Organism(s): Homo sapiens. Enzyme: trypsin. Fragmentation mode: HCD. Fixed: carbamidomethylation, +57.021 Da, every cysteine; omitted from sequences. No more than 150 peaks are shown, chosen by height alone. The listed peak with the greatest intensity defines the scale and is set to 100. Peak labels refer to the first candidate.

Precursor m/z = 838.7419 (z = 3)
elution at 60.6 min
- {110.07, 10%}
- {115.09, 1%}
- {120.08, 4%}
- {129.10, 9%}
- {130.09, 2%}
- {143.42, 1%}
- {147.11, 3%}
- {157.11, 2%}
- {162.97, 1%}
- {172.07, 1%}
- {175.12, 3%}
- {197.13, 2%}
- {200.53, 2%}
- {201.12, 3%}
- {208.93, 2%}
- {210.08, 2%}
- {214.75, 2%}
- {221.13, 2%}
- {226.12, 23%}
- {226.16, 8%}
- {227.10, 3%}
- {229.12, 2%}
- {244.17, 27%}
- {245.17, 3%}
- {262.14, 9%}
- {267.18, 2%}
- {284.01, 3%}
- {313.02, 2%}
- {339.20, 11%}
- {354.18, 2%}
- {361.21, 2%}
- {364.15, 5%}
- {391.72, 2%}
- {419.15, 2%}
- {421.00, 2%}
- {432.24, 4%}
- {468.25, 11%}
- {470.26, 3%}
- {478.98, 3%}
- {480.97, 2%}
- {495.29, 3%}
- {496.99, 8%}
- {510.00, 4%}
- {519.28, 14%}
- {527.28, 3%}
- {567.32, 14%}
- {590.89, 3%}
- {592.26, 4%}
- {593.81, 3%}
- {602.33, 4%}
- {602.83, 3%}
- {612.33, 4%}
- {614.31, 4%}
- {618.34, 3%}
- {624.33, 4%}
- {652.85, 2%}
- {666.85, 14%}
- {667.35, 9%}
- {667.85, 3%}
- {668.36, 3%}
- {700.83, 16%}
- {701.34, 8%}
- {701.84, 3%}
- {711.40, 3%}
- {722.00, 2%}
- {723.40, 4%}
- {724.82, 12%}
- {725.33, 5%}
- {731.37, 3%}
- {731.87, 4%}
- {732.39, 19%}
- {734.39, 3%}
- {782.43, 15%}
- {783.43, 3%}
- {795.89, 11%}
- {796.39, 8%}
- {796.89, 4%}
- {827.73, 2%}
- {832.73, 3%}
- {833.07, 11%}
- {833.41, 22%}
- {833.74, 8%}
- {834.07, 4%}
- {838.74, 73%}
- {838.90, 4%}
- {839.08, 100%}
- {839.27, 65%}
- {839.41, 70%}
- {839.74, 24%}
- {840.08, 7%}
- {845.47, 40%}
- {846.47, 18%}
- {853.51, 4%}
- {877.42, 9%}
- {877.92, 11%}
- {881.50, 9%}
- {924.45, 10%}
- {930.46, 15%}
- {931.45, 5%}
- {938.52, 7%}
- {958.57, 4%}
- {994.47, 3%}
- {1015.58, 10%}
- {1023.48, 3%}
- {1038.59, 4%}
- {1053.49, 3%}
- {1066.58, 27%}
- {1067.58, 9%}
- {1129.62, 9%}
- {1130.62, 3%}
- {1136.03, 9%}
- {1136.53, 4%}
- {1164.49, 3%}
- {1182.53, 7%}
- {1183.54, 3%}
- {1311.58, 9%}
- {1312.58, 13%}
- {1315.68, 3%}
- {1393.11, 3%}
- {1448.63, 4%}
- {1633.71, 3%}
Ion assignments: 110.07 immonium H; 120.08 immonium F; 129.10 y1-H2O; 130.09 y1-NH3; 147.11 y1; 226.16 y2-H2O; 244.17 y2; 245.17 y2 13C; 391.72 b7 2+; 470.26 y4; 527.28 y5; 593.81 b11-NH3 2+; 602.33 b11 2+; 602.83 b11 2+ 13C; 612.33 b5; 614.31 y6; 666.85 b12 2+; 667.35 b12 2+ 13C; 667.85 b12 2+ 13C2; 711.40 b6; 724.82 y12 2+; 731.37 b13 2+; 731.87 b13 2+ 13C; 782.43 b7; 783.43 b7 13C; 795.89 b14 2+; 796.39 b14 2+ 13C; 796.89 b14 2+ 13C2; 832.73 precursor-H2O 3+; 833.07 precursor-NH3 3+; 833.41 precursor-NH3 3+ 13C; 833.74 precursor-NH3 3+ 13C2; 834.07 precursor-NH3 3+ 13C3; 838.74 precursor 3+; 839.08 precursor 3+ 13C; 839.41 precursor 3+ 13C2; 839.74 precursor 3+ 13C3; 853.51 a8; 877.42 b15 2+; 877.92 b15 2+ 13C; 881.50 b8; 924.45 y8; 938.52 b9; 994.47 b17 2+; 1038.59 a10; 1053.49 y9; 1066.58 b10; 1067.58 b10 13C; 1136.03 b20 2+; 1136.53 b20 2+ 13C; 1182.53 y10; 1183.54 y10 13C; 1311.58 y11; 1312.58 y11 13C; 1448.63 y12; 1633.71 y14
Assignment: RQPVMVAVGQHEEEYFSGPEPK
Assignment confidence: 0.99
Modified residues: none
Molecular formula: C111H168N30O35S
Theoretical neutral mass: 2513.2009 Da
Cleavages seen: 16 of 21
Protein: Polyunsaturated fatty acid lipoxygenase ALOX15 (ALOX15, P16050)
Residues: 599-620
Protein's organism: Homo sapiens
Stretches of unproven order: R1-M5, P19-E20